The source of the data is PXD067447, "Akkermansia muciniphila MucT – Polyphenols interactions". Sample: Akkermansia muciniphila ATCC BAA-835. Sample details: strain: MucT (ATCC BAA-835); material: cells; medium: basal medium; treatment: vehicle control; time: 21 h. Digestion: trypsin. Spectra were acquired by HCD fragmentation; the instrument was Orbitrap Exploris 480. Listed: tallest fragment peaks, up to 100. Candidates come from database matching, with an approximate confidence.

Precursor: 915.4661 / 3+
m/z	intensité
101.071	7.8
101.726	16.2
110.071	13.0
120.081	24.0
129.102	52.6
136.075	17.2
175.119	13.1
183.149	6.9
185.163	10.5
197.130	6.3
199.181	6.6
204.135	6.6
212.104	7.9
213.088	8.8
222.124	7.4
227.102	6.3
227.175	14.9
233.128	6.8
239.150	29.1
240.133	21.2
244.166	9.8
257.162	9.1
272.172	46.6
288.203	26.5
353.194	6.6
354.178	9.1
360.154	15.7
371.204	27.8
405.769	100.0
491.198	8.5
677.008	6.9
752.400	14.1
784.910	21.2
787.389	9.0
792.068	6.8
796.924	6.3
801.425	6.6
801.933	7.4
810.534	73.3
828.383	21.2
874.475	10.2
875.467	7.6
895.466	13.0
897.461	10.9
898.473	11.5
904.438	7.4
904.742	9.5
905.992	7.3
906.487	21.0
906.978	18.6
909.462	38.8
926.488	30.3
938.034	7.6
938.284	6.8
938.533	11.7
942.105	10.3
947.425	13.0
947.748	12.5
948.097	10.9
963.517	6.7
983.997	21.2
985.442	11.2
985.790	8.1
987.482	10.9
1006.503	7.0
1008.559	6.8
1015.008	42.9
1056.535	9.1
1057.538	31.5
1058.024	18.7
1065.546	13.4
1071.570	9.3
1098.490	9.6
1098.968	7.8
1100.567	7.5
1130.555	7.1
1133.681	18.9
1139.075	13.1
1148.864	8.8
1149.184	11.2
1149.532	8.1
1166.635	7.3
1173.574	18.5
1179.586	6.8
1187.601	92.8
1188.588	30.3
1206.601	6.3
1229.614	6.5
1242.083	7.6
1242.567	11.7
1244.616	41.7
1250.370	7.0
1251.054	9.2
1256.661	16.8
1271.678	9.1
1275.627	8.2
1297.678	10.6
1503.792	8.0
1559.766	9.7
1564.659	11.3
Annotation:
* 175.12 = y1
* 810.53 = y7
* 405.77 = y7(2+)
* 796.92 = y14(2+)
* 926.49 = y17(2+)
* 984.00 = y18(2+)
* 1057.54 = y19(2+)
* 1139.08 = y20(2+)
* 1187.60 = y21(2+)
* 792.07 = y21(3+)
* 1244.62 = y22(2+)
* 257.16 = b2
* 371.20 = b3
* 1256.66 = y11-17
* 1130.56 = y20-17(2+)
* 239.15 = b2-18
* 240.13 = b2-17
* 120.08 = b2-18(2+)
* 353.19 = b3-18
* 354.18 = b3-17
* 828.38 = b15-17(2+)
* 1149.53 = b21-17(2+)
* 101.07 = a1
* 909.46 = precursor-18(3+)
* 199.18 = int(IL-28)
* 212.10 = int(NP)
* 213.09 = int(DP)
* 227.18 = int(IL)
* 360.15 = int(FDP)
* 136.08 = imm(Y)
Top candidate: QKNPYFDSTAGYVNSFDPGILVRR (0.90)
PTMs: none
Precursor mass error: +1.7 ppm
Explained intensity: 46%
Backbone bonds with an ion: 9 of 23
Measured neutral mass: 2743.376 Da